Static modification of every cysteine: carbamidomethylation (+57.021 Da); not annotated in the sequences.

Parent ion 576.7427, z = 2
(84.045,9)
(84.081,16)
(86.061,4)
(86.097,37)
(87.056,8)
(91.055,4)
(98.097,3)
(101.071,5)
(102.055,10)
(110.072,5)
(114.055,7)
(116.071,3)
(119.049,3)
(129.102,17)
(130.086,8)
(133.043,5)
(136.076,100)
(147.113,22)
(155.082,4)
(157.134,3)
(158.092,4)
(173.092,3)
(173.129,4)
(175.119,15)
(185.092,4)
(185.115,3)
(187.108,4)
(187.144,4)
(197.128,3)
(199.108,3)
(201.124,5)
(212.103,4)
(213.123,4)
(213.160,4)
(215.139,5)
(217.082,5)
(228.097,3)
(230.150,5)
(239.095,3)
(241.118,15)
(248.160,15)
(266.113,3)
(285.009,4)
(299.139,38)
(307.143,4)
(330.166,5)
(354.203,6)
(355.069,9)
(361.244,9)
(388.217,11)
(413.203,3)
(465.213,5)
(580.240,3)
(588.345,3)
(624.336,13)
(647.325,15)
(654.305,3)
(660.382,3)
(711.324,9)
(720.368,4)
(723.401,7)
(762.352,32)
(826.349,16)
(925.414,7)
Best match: YYDGFM[Oxidation]GQR, very high
PTMs: oxidation on M6
Chemical formula: C51H69N13O16S
Theoretical neutral mass: 1151.4706 Da
Precursor error: +0.2 ppm
Bond coverage: 4 of 8
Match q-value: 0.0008
Order not fixed by the main ion series: F5-Q8
Peak assignments: 175.119 -> y1 | 654.305 -> y5 | 711.324 -> y6 | 826.349 -> y7 | 158.092 -> y1-NH3 | 647.325 -> y6-CH4SO | 762.352 -> y7-CH4SO | 925.414 -> y8-CH4SO | 299.139 -> a2 | 84.045 -> immonium Q-NH3 | 101.071 -> immonium Q | 136.076 -> immonium Y

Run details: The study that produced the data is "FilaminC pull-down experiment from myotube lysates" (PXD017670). Species listed for the study: Homo sapiens and Mus musculus. C2 myotube lysate incubated with Ni-NTA beads carrying His-tagged FLNc d1-3 or d18-21; elution in Laemmli buffer, SDS-PAGE, one band per lane, in-gel tryptic digest; nano-LC (µPAC C18, 1 h gradient) on Q Exactive Plus, HCD. Sample conditions: strain: C2 myotubes; material: myotube lysate pull-down eluate (gel band). The protease here was trypsin. The software merged each recognised isotope cluster into one peak at charge 1.